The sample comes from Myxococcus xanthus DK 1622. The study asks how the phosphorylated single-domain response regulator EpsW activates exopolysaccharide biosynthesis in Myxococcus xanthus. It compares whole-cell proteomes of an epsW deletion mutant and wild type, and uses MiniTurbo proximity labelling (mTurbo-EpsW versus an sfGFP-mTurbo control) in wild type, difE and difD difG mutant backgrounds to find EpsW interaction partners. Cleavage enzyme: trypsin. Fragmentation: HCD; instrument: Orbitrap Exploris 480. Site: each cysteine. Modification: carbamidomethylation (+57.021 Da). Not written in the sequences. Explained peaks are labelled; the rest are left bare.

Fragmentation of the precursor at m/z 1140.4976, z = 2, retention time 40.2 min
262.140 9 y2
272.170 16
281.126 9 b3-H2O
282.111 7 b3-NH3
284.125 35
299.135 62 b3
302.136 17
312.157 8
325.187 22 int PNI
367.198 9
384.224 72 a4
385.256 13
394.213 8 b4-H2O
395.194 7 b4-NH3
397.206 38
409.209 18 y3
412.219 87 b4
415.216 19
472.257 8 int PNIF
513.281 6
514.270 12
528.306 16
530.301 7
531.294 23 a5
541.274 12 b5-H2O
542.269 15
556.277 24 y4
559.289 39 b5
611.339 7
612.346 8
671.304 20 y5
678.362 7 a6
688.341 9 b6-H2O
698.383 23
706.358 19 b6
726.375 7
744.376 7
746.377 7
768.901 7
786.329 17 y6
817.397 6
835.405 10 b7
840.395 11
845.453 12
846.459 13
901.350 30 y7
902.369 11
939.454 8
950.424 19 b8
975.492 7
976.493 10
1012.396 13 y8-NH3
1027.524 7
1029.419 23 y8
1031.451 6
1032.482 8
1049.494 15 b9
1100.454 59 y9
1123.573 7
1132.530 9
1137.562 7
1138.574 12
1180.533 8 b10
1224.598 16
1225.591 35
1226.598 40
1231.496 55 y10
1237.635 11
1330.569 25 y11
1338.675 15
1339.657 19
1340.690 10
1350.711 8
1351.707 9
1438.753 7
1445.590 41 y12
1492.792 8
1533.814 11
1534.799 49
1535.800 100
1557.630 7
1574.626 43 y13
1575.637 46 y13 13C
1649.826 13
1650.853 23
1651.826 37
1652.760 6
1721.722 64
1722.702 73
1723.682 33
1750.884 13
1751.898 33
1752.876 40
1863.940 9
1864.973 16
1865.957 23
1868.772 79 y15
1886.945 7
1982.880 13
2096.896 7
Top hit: SPNIFFEDVMAQDDDFFDK
Chance of being right: 99%
Calculated mass: 2278.9729 Da
Error: +3.4 ppm
Bond coverage: 15 of 18
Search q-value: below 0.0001
Residues the ladder does not order: S1-N3, D18-K19
Probable second peptide in the scan: DVSILTDPVISYEFPTDLPR (2+), giving 272.170 -> y2 | 302.136 -> b3 | 385.256 -> y3 | 415.216 -> b4 | 528.306 -> b5 | 698.383 -> y6 | 744.376 -> b7 | 845.453 -> y7 | 1137.562 -> y9 | 1224.598 -> y10